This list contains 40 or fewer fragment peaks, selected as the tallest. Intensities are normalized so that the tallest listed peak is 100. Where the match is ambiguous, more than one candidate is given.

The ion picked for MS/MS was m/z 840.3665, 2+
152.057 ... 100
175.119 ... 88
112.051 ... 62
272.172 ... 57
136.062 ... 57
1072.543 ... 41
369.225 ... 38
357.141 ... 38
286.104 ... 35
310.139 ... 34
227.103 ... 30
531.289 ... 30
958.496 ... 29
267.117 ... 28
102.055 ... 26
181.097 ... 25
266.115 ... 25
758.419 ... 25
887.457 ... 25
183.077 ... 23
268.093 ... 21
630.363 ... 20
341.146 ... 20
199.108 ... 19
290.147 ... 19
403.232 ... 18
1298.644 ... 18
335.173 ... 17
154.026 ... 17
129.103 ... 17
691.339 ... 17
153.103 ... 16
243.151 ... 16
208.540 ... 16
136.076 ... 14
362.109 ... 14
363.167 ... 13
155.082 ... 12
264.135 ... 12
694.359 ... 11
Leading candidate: EAT(+79.97)PENAEQVQIDR (confidence 99%)
Theoretical neutral mass: 1678.7200 Da | Explained intensity: 35% | Protein match: Myb-like domain-containing protein (NCU07543, Q7S305) | Location: 450-463 | Organism: Neurospora crassa | Observed mass: 1678.718 Da | Order not shown by the fragments: E1-T3, P4-E5
Fragment annotation: 102.055 a1+ | 175.119 y1+ | 183.077 b2-H2O+ | 290.147 y2+ | 341.146 int PEN | 403.232 y3+ | 531.289 y4+ | 630.363 y5+ | 691.339 y12-H3PO4++ | 758.419 y6+ | 887.457 y7+ | 958.496 y8+ | 1072.543 y9+ | 1298.644 y11+

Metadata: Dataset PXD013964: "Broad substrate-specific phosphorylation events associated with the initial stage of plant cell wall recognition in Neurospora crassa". Sampled organism(s): Neurospora crassa. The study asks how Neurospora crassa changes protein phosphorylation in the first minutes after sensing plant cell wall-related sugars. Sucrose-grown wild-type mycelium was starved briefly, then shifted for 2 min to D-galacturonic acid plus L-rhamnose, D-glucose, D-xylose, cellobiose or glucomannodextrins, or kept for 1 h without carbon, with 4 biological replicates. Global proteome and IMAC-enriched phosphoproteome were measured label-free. Proteolysis: trypsin. Instrument used: Q Exactive.